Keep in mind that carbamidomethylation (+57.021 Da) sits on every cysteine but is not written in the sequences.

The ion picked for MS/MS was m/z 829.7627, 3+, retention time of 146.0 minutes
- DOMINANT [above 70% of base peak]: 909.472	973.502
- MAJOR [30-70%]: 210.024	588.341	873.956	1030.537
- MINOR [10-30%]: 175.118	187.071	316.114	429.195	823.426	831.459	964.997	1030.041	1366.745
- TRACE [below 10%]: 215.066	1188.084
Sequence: LGEELQATTQ(deam)AGERPILTCSALK (low)
Precursor neutral mass: 2486.266 Da
Annotation:
909.472 → y17++
973.502 → y18++
1030.537 → y19++ iso1
873.956 → y16++
1030.041 → y19++
429.195 → b4
964.997 → y18-NH3++
823.426 → y15++
187.071 → int GE
316.114 → int GEE

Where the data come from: Taxonomy: Pseudomonas putida KT2440. Sample details: strain: PaW85 (KT2440 isogenic); material: whole cells; genotype: rluA deletion; medium: M9 glucose + casamino acids; time: mid-log phase. The digestion used trypsin. The experiment used LTQ Orbitrap XL as its mass spectrometer.